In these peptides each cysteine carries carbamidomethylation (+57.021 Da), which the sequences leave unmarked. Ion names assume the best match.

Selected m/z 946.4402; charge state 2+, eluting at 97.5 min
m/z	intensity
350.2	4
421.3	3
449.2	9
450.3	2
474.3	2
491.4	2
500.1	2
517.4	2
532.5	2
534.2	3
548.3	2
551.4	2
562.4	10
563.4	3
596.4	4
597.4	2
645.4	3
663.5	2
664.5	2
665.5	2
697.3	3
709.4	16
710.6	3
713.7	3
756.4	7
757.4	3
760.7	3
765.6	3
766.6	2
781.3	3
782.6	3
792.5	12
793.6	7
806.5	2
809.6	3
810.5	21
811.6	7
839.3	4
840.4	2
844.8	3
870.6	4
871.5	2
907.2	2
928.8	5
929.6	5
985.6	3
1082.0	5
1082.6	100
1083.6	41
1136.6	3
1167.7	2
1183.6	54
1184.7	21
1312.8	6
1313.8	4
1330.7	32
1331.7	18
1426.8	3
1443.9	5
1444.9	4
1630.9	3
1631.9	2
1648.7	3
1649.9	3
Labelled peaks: 1082.6 y10+; 1183.6 y11+; 1083.6 y10+ isotope; 1330.7 y12+; 810.5 b7+; 1184.7 y11+ isotope; 1331.7 y12+ isotope; 709.4 b6+; 792.5 b7-H2O+; 562.4 b5+; 449.2 b4+; 793.6 b7-H2O+ isotope; 811.6 b7+ isotope; 756.4 y7+; 1312.8 y12-H2O+; 1443.9 y13+; 1444.9 y13+ isotope; 350.2 b3+; 870.6 y8+; 1630.9 b15-H2O+; 782.6 a7+; 1136.6 b10+; 757.4 y7+ isotope; 1426.8 y13-NH3+; 985.6 y9+; 1648.7 b15+; 421.3 a4+; 563.4 b5+ isotope; 710.6 b6+ isotope; 450.3 b4+ isotope; 474.3 y4+; 871.5 y8+ isotope
Ranked matches:
1. ADYVIFTPDNPANDDPK (almost certain)
PTMs: none
Matched intensity: 82%
Cleavages seen: 10 of 16
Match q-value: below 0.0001
Protein: UDP-N-acetylmuramoyl-L-alanyl-D-glutamate--L-lysine ligase (murE, P65479)
Location: 398-414
Taxon: Staphylococcus aureus
Observed mass: 1890.866 Da
Residues the ladder does not order: A1-Y3, P11-N13, P16-K17

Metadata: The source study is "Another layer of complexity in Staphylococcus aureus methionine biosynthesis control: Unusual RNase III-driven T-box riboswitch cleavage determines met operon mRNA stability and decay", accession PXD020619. The sample material stems from Staphylococcus aureus subsp. aureus str. Newman. The proteins had been digested by trypsin. Method used for fragmentation: CID. Fragments were measured at unit resolution, so match them within 0.5 m/z.